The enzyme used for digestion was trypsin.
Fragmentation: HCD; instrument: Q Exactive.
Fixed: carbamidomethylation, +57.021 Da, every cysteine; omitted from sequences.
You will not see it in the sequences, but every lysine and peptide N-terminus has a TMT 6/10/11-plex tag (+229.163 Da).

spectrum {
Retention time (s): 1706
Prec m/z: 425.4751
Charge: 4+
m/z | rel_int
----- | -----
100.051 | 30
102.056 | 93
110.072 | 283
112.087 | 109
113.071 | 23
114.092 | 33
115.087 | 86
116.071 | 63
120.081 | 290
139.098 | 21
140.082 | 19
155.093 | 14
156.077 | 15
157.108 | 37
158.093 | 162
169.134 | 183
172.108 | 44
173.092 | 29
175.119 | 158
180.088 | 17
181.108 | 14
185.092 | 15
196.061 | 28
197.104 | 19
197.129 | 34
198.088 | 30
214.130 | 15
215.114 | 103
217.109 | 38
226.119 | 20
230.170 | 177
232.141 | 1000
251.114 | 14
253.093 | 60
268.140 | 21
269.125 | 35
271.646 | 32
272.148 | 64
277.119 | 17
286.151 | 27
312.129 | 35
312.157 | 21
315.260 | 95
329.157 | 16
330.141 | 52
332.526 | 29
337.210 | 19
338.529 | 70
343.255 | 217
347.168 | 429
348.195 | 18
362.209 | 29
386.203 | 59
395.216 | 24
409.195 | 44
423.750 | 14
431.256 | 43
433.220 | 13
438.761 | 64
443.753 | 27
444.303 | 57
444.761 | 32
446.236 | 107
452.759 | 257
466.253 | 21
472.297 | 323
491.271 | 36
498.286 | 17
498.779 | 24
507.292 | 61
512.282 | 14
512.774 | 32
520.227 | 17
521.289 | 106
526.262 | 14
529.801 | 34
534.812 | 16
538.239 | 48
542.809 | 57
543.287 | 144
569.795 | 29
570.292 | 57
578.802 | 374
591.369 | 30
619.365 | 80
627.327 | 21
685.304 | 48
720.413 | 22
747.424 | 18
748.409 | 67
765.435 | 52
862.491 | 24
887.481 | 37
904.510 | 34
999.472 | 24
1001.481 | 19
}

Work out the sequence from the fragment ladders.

The 4+ precursor at m/z 425.4751 corresponds to a neutral mass of 1697.871 Da.

From the C-terminus, the y series, with water plus one proton (19.018) as its origin:
y1 175.119: +156.101 = R
y2 232.141: +57.022 = G
y3 347.168: +115.027 = D
y4 446.236: +99.068 = V
y5 543.287: +97.051 = P
End of the y ladder to MH+: 1155.59 = a gap (residues unknown)

b series | from N-terminus | start H+ (1.007):
b1 343.255: +342.248 = L/I with the terminal +229.16
b2 472.297: +129.042 = E
b3 619.365: +147.068 = F
b4 748.409: +129.044 = E
b5 904.510: +156.101 = R

Given the precursor mass, the b ion at 904.510 and the y ion at 543.287 break bonds that are 252.09 apart: a mass that would fit D + H

Combined: LEFER(252.09 Da)PVDGR. These steps give only the mass of each gap. L = Leu or Ile.

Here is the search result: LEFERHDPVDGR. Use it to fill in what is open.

252.09: HD, 252.086 by calculation
Calculated mass 1697.869 Da; observed 1697.871 Da.

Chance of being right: 0.99
Interpreted peaks: 175.119 (y1); 232.141 (y2); 347.168 (y3); 446.236 (y4); 543.287 (y5); 272.148 (y5²⁺); 343.255 (b1); 472.297 (b2); 619.365 (b3); 748.409 (b4); 904.510 (b5); 452.759 (b5²⁺); 521.289 (b6²⁺); 578.802 (b7²⁺); 386.203 (b7³⁺); 627.327 (b8²⁺); 157.108 (y1-H2O); 158.093 (y1-NH3); 214.130 (y2-H2O); 215.114 (y2-NH3); 329.157 (y3-H2O); 330.141 (y3-NH3); 526.262 (y5-NH3); 887.481 (b5-NH3); 443.753 (b5-H2O²⁺); 512.282 (b6-H2O²⁺); 512.774 (b6-NH3²⁺); 569.795 (b7-H2O²⁺); 570.292 (b7-NH3²⁺); 315.260 (a1); 444.303 (a2); 591.369 (a3); 720.413 (a4); 169.134 (internal-PV-CO); 197.129 (internal-PV); 253.093 (internal-HD); 268.140 (internal-ER-H2O); 277.119 (internal-EF); 286.151 (internal-ER); 312.157 (internal-DPV); 409.195 (internal-RHD); 433.220 (internal-FER); 538.239 (internal-ERHD); 102.056 (imm(E)); 110.072 (imm(H)); 112.087 (imm(R-NH3)); 120.081 (imm(F)); 230.170 (tag ion)